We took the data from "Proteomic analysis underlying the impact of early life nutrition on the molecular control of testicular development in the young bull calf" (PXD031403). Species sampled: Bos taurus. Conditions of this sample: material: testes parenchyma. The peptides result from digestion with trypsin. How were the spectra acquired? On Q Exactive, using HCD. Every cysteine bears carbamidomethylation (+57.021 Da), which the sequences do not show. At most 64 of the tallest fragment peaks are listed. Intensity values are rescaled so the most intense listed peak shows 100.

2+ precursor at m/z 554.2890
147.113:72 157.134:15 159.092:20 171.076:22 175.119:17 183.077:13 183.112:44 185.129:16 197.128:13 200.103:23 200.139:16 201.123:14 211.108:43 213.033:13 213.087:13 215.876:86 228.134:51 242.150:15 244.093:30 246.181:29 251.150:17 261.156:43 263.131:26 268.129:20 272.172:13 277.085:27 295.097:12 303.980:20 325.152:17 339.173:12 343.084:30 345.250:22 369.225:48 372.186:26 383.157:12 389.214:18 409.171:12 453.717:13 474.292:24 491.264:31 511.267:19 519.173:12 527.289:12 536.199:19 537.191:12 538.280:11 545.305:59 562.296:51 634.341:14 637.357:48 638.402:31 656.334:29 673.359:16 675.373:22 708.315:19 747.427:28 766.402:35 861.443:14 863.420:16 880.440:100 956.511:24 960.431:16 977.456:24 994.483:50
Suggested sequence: LNNEYEVVK
Match probability: 99%
Cleavages seen: 8 of 8; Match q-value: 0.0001; Protein match: Thyroid hormone receptor interactor 11 (TRIP11, A0A3Q1MQ84); Position in protein: 447-455
Annotation:
- y7, 880.44
- y1, 147.11
- b2, 228.13
- y8, 994.48
- y5, 637.36
- b2-NH3, 211.11
- y6, 766.40
- y2, 246.18
- y8-NH3, 977.46
- y4, 474.29
- y3, 345.25
- internal-NEYE, 536.20
- b3-NH3, 325.15
- a2, 200.14
- y7-NH3, 863.42